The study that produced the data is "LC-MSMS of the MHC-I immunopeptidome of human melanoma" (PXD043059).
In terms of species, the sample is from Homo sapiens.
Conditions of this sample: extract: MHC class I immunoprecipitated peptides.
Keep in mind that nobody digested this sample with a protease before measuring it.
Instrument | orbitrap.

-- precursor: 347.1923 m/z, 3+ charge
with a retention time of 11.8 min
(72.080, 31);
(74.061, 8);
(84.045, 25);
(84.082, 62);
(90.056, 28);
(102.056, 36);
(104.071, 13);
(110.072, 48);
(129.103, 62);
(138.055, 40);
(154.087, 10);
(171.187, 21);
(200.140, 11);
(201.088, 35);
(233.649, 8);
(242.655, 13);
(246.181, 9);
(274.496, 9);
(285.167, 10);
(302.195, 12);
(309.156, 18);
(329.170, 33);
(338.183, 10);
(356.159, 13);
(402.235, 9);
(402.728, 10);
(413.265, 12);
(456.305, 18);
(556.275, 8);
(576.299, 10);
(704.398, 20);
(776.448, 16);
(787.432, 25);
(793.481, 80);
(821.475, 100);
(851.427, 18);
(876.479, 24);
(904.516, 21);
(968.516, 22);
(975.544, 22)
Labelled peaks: 821.475 = b7 | 793.481 = a7 | 84.082 = immonium K-NH3 | 110.072 = immonium H | 102.056 = immonium E | 201.088 = y2-H2O | 90.056 = y1 | 84.045 = immonium E-H2O | 242.655 = b4++ | 356.159 = y3 | 413.265 = b3 | 402.728 = b7-NH3++ | 285.167 = b2 | 338.183 = internal-SIH | 402.235 = b7-H2O++ | 233.649 = b4-H2O++ | 556.275 = y5
Top hit: RQKASIHEA 65%; else RQKASLHEA 30%